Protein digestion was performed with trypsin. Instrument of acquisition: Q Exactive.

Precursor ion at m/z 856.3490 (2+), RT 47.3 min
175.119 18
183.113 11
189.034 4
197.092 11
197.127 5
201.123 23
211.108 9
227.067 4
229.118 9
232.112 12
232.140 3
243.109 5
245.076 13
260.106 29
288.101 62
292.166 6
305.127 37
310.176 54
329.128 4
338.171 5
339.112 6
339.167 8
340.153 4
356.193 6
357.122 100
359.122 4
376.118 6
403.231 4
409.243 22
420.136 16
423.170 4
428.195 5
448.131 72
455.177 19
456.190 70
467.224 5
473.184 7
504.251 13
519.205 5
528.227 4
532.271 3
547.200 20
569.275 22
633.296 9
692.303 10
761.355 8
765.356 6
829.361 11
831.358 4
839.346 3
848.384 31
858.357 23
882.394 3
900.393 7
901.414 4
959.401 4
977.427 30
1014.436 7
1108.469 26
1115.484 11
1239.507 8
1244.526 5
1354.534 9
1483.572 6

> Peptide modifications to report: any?
Yes, it has oxidation on M6.

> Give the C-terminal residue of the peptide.
R, arginine.

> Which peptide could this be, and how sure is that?
EVEDMM[Oxidation]EAQESQNR [confident, 99%]

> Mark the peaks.
m/z 175.119: y1+
m/z 201.123: a2+
m/z 211.108: b2-H2O+
m/z 229.118: b2+
m/z 340.153: b3-H2O+
m/z 455.177: b4-H2O+
m/z 473.184: b4+
m/z 504.251: y4+
m/z 633.296: y5+
m/z 761.355: y6+
m/z 1108.469: y9+
m/z 1239.507: y10+
m/z 1354.534: y11+
m/z 1483.572: y12+

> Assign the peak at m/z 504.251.
m/z: 504.251 | Ion: y4+ | Description: the last 4 residues (SQNR), charge 1+